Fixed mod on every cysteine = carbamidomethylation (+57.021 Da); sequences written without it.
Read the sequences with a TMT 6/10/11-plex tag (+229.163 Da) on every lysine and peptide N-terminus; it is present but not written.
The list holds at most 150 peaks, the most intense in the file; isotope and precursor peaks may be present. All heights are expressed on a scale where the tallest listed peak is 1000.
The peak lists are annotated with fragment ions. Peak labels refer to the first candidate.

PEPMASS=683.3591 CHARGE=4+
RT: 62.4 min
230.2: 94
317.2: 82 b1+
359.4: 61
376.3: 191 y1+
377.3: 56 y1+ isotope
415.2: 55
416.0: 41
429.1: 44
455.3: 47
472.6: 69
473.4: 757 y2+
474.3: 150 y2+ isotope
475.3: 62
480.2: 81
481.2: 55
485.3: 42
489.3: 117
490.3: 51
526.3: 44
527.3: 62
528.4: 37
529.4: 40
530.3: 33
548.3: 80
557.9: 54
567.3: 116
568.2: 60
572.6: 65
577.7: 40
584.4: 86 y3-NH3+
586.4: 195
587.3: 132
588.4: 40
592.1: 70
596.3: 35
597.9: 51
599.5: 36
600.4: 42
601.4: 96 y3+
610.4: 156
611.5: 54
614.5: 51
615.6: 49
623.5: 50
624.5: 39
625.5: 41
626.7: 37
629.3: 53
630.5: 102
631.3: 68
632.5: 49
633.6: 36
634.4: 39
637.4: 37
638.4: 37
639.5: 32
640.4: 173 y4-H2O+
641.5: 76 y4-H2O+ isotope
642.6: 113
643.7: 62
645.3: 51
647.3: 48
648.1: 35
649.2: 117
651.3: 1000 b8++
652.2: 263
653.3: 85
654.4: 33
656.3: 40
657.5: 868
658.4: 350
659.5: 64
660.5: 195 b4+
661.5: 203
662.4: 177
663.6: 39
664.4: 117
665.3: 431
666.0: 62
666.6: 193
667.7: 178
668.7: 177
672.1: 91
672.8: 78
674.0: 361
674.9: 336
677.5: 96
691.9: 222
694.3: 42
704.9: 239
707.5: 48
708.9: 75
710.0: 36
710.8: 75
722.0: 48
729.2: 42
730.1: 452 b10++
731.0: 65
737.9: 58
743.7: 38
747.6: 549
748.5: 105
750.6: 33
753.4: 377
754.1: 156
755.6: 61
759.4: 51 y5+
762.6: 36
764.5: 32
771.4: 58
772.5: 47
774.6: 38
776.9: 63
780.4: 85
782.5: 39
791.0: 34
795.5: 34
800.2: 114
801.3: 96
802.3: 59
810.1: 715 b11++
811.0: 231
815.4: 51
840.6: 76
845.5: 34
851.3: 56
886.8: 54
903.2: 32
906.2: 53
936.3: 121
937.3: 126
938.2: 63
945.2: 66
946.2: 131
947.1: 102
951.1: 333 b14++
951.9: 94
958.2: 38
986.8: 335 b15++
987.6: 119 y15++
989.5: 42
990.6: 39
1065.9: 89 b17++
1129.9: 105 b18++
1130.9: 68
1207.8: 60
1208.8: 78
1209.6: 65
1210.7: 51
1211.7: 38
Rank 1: SMPDPDKASACPGQATGQPK
Reliability: 0.99
Modified residues: only the fixed ones; Elemental formula: C107[13C]12H195N28[15N]3O37S2; Calculated monoisotopic mass: 2729.4085 Da; Mass error: -0.4 ppm; Share of listed intensity explained: 29%; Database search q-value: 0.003; Protein's organism: Homo sapiens; Observed mass: 2729.407 Da; Order not fixed by the main ion series: M2-D4, D6-A8, S9-A10, P12-Q14, T16-G17

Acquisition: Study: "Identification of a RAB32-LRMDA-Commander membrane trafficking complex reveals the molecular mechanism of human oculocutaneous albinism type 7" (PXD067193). The sample analysed here came from Homo sapiens. The study identifies LRMDA as a Commander (Retriever) binding protein that links Commander to RAB32, and tests its role in melanosome biogenesis and oculocutaneous albinism type 7. GFP-trap interactomes of GFP-LRMDA (wild type and point mutants) versus GFP in RPE1-hTERT cells, and of GFP-VPS26C in MNT1 melanocytes, were quantified with TMT multiplexed proteomics. Sample conditions: material: GFP-trap pulldown from cultured cells; treatment: GFP-trap pull-down; method: TMT 10plex, high-pH fractionated, SPS-MS3, Proteome Discoverer result file. Digested with trypsin. MS2 fragmentation method: CID. Fragment m/z values are accurate only to about 0.5.